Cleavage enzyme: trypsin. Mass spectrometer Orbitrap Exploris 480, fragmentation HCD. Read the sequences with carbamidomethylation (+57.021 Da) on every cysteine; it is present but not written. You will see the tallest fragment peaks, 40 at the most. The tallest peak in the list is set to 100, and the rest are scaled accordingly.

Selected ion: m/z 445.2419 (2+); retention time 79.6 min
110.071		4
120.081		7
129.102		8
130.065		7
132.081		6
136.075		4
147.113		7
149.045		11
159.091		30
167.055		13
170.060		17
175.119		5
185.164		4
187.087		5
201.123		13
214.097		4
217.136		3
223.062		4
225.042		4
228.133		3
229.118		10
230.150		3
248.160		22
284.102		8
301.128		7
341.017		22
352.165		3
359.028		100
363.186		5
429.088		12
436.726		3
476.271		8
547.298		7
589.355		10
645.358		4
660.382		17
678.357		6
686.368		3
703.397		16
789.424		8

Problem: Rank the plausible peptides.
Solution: WNILDTK
Est. probability: 99%

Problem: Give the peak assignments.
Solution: 129.102 (y1-H2O) | 147.113 (y1) | 159.091 (immonium W) | 230.150 (y2-H2O) | 248.160 (y2) | 284.102 (b2-NH3) | 301.128 (b2) | 363.186 (y3) | 436.726 (precursor-NH3^2+) | 476.271 (y4) | 589.355 (y5) | 686.368 (y6-NH3) | 703.397 (y6)

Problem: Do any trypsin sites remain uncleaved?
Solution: Missed sites: 0.

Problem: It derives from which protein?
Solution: Polyribonucleotide nucleotidyltransferase (pnp, Q1MN44, Rhizobium johnstonii), residues 308 to 314 (other genes whose proteins hold it: 1).